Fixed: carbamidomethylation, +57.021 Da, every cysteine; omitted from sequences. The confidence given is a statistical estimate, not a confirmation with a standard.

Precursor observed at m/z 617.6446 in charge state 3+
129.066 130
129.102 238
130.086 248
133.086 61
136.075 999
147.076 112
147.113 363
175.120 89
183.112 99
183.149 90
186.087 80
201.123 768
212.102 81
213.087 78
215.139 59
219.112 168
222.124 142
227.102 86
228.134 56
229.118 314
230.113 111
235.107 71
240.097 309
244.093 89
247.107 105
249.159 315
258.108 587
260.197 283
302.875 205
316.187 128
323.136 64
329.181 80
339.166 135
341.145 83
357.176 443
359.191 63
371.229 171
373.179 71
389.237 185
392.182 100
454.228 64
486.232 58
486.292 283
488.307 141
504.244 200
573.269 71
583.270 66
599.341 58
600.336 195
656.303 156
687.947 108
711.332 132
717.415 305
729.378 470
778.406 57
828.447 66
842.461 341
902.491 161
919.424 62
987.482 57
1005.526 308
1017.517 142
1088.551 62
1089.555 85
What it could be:
  [+42.0106]-SQVFSTAADGQTQVEIK - 90%
Theoretical neutral mass: 1849.9058 Da
Source protein: Stress-70 protein, mitochondrial (Hspa9, P38647)
Taxon: Mus musculus
Precursor neutral mass: 1849.912 Da
Ion assignments:
147.113  y(1) +K
260.197  y(2) +I
389.237  y(3) +E
488.307  y(4) +V
717.415  y(6) +TQ
902.491  y(8) +GQ
1017.517  y(9) +D
1088.551  y(10) +A
258.108  b(2) +[+42.0106]-SQ
357.176  b(3) +V
504.244  b(4) +F
129.102  y(1)-H2O
130.086  y(1)-NH3
371.229  y(3)-H2O
599.341  y(5)-NH3
828.447  y(7)-NH3
240.097  b(2)-H2O
339.166  b(3)-H2O
486.232  b(4)-H2O
573.269  b(5)-H2O
230.113  a(2)
329.181  a(3)
244.093  int(ADG)

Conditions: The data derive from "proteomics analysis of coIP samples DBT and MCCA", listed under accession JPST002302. The sample material stems from Mus musculus. The sample: treatment: IgG control pull-down. The protease used was trypsin. Instrument used: Q Exactive. Fragmentation used: HCD.